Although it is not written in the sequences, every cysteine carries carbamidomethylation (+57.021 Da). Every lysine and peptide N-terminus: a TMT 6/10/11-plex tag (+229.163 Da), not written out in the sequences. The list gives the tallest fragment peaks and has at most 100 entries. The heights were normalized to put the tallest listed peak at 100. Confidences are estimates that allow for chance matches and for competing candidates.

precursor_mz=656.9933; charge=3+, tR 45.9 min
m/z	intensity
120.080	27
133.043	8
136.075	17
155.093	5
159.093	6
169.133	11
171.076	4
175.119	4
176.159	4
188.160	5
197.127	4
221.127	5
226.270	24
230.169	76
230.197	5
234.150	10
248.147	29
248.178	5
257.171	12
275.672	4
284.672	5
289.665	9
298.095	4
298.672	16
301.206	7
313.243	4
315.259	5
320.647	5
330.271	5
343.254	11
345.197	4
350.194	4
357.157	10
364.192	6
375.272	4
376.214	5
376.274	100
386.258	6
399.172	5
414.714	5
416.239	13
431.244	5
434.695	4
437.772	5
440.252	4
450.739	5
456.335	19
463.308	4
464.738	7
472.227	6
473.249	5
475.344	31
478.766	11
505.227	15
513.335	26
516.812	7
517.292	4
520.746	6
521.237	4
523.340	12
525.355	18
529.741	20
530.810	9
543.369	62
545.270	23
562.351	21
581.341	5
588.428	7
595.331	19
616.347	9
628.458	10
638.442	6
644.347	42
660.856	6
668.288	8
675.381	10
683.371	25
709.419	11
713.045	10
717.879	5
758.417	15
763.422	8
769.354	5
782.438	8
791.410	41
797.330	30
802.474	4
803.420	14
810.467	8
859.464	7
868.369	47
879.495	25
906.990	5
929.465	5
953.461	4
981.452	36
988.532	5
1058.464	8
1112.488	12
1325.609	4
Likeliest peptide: DCYEALMVNMHK
Chance of being right: 99%
Next best: none close
Chemical formula: C79[13C]8H139N19[15N]2O24S3
Share of listed intensity explained: 32%
Protein: Neurobeachin-like protein 1 (NBEAL1, Q6ZS30)
Residues: 1715-1726
Measured neutral mass: 1967.958 Da
Stretches of unproven order: none
Fragment ions: 133.043 immonium C(cam) | 136.075 immonium Y | 230.169 tag ion | 257.171 y2²⁺ | 345.197 b1 | 376.274 y1 | 505.227 b2 | 513.335 y2 | 668.288 b3 | 758.417 y4 | 797.330 b4 | 868.369 b5 | 953.461 a6 | 981.452 b6 | 988.532 y6 | 1112.488 b7 | 1325.609 b9

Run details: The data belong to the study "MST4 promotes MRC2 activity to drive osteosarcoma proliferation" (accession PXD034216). The sample derives from Homo sapiens. The enzyme used for digestion was trypsin. Instrument: Orbitrap Fusion (fragmentation by HCD).